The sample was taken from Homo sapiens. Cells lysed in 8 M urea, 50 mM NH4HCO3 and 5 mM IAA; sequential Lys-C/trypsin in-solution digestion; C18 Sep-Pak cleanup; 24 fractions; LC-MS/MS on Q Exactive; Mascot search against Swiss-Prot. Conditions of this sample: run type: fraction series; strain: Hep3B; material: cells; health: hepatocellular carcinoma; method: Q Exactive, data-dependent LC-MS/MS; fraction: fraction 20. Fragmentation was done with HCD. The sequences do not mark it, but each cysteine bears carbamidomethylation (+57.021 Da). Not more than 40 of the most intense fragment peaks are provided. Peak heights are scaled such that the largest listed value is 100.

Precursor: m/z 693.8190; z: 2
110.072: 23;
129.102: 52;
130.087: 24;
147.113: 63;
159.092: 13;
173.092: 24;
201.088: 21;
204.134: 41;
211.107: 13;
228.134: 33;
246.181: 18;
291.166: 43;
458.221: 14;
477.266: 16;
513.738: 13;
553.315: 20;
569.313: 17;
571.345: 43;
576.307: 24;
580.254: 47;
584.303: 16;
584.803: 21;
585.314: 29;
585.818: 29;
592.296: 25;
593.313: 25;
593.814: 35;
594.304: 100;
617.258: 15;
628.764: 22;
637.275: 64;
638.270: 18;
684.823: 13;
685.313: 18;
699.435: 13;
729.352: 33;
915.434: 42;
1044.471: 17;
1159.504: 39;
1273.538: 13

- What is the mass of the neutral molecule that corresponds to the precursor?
  M = (m/z − 1.00728) × 2 = 1385.623 Da.

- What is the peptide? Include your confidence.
  INN[Deamidated]EWHDSVSGK 0.99

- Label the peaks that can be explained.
  147.11 -> y1 +K; 204.13 -> y2 +G; 291.17 -> y3 +S; 477.27 -> y5 +SV; 592.30 -> y6 +D; 729.35 -> y7 +H; 915.43 -> y8 +W; 458.22 -> y8(2+); 1044.47 -> y9 +E; 1159.50 -> y10 +N[Deamidated]; 580.25 -> y10(2+); 1273.54 -> y11 +N; 637.28 -> y11(2+); 228.13 -> b2 +IN; 129.10 -> y1-H2O; 130.09 -> y1-NH3; 513.74 -> y9-H2O(2+); 628.76 -> y11-NH3(2+); 211.11 -> b2-NH3; 685.31 -> p-NH3(2+); 110.07 -> H immonium; 159.09 -> W immonium

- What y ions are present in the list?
  y1, y2, y3, y5, y6, y7, y8, y9, y10 and y11.

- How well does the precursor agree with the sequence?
  Expected m/z 693.8179; deviation +1.6 ppm.

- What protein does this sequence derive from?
  Aldehyde dehydrogenase 1A1 (ALDH1A1, P00352), residues 25 to 36.